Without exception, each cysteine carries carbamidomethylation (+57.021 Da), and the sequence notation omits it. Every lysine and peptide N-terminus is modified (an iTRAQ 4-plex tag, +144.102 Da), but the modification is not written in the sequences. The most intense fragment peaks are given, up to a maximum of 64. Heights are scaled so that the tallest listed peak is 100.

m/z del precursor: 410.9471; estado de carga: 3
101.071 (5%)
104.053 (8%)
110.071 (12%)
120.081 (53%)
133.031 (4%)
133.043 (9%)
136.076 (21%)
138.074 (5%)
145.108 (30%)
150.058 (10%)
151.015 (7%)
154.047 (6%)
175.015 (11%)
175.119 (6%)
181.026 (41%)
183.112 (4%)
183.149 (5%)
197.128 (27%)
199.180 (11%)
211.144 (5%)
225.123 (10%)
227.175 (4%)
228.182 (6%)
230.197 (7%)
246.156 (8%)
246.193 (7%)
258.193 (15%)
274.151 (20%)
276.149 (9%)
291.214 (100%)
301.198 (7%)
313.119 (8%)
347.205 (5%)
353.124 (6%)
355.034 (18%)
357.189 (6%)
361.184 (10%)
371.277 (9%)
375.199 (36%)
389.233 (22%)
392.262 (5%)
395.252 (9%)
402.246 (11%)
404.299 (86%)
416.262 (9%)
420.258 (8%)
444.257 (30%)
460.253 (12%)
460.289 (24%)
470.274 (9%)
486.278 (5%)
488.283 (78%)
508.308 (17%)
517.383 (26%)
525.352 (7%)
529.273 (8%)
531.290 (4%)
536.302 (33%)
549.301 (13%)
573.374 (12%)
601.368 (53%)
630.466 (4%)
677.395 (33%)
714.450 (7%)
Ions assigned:
145.108  whole tag
199.180  internal-LL-CO
227.175  internal-LL
246.156  a1
274.151  b1
291.214  y1
347.205  a2
357.189  b2-H2O
375.199  b2
404.299  y2
460.289  a3
470.274  b3-H2O
488.283  b3
517.383  y3
573.374  a4
601.368  b4
630.466  y4
714.450  b5
Rank 1: ETLLLLLK, probability 0.95
PTMs: only the fixed ones | Calculated monoisotopic mass: 1229.8202 Da | Error: -0.6 ppm | Intensity explained: 47% | Bond coverage: 7 of 7 | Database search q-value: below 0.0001 | Observed mass: 1229.819 Da | Residues whose order the peaks leave open: none

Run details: Derived from Mus musculus. Conditions of this sample: material: sperm; itraq mix: Cmtm4 knockout and wild type. The digesting enzyme was trypsin. The experiment used Q Exactive as its mass spectrometer.